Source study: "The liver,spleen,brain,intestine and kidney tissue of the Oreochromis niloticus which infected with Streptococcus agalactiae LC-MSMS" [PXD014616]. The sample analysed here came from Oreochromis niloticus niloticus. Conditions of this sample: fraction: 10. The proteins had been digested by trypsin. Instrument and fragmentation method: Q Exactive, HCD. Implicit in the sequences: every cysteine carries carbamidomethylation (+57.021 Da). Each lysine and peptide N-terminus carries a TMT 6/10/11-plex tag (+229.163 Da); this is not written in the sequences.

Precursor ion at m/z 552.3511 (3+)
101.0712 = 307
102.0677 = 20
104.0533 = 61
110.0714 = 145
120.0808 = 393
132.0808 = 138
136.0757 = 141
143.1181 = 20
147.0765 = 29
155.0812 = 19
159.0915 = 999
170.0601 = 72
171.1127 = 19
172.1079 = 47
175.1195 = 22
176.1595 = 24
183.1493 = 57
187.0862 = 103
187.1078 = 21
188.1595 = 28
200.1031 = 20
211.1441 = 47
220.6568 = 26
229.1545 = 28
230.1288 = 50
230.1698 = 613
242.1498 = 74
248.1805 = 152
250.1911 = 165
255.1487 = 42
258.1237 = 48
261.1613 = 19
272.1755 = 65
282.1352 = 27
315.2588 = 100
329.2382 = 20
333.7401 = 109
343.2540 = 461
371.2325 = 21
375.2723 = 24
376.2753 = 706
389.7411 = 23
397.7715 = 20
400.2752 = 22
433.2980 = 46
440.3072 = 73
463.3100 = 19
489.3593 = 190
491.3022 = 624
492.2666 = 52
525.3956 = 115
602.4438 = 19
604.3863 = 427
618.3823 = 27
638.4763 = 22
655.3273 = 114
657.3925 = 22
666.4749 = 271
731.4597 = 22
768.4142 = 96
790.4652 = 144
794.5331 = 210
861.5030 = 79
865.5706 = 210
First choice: LPLLQAWLDK (confident)
Backbone bonds with an ion: 8 of 9 | Protein's organism: Oreochromis niloticus | Stretches of unproven order: none
Ion assignments: 101.0712 [immonium Q] | 159.0915 [immonium W] | 172.1079 [int QA-CO] | 183.1493 [int PL-CO] | 200.1031 [int QA] | 211.1441 [int PL] | 230.1288 [int AW-CO] | 230.1698 [tag ion] | 242.1498 [int LQ] | 258.1237 [int AW] | 315.2588 [a1+] | 343.2540 [b1+] | 376.2753 [y1+] | 440.3072 [b2+] | 491.3022 [y2+] | 525.3956 [a3+] | 604.3863 [y3+] | 638.4763 [a4+] | 666.4749 [b4+] | 790.4652 [y4+] | 794.5331 [b5+] | 861.5030 [y5+] | 865.5706 [b6+]